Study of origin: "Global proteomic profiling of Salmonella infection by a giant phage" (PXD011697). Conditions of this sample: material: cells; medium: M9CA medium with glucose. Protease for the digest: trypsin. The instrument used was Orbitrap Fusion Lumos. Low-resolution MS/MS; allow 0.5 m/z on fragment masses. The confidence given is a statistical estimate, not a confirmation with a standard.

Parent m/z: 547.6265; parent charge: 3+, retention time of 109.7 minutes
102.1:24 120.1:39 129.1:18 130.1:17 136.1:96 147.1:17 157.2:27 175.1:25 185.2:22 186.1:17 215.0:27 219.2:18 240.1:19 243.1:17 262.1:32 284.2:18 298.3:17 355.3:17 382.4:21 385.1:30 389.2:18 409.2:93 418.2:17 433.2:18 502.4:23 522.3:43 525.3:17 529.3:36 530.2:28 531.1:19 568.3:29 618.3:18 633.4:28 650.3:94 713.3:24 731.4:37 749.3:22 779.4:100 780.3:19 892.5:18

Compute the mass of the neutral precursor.
Subtract 1.00728 from the m/z and multiply the result by 3: 1639.858 Da.

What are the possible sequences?
1. QGISLSYLEQLFSR (99%)

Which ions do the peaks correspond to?
y1 (175.1), y2 (262.1), y3 (409.2), y4 (522.3), y5 (650.3), y6 (779.4), y7 (892.5), b7 (749.3), y5-NH3 (633.4), b6-H2O (568.3), imm. F (120.1), imm. Y (136.1), y6 isotope (780.3)

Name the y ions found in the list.
y1, y2, y3, y4, y5, y6 and y7.

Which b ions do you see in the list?
b7.

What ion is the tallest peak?
m/z 779.4 is assigned as y6, that is, the last 6 residues (EQLFSR), charge 1+.

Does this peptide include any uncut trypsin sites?
Missed cleavages: none.